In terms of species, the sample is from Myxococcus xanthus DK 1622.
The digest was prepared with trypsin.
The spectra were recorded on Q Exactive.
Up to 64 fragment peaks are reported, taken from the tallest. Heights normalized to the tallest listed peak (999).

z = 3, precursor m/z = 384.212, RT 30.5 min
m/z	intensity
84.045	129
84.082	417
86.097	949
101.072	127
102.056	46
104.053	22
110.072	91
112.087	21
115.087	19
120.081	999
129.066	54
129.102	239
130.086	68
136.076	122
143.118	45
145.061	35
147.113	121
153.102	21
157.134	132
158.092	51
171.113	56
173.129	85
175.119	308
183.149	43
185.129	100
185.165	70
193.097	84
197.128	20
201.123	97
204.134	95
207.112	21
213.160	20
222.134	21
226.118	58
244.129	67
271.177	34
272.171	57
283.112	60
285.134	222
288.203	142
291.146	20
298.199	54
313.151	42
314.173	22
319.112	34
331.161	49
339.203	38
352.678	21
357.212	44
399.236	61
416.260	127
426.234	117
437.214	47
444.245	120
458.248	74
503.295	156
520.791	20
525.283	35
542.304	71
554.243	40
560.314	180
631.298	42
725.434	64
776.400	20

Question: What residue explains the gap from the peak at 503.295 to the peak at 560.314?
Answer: Gap of 57.019 observed, consistent with residue mass 57.021 for glycine (G).

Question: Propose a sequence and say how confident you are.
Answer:
* KDISFGSQIR [almost certain]

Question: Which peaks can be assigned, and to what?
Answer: 120.081 = F immonium; 86.097 = L/I immonium; 84.082 = K-NH3 immonium; 175.119 = y1+; 560.314 = y5+; 503.295 = y4+; 288.203 = y2+; 84.045 = Q-NH3 immonium; 416.260 = y3+; 101.072 = Q immonium; 444.245 = b4+; 426.234 = b4-H2O+; 201.123 = internal IS; 173.129 = internal IS-CO; 542.304 = y5-H2O+; 244.129 = b2+; 399.236 = y3-NH3+; 226.118 = b2-H2O+; 158.092 = y1-NH3+; 357.212 = b3+; 339.203 = b3-H2O+; 145.061 = internal GS; 271.177 = y2-NH3+; 112.087 = R-NH3 immonium; 776.400 = y7-H2O+

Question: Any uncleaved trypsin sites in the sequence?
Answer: Yes; the enzyme missed 1, after K1.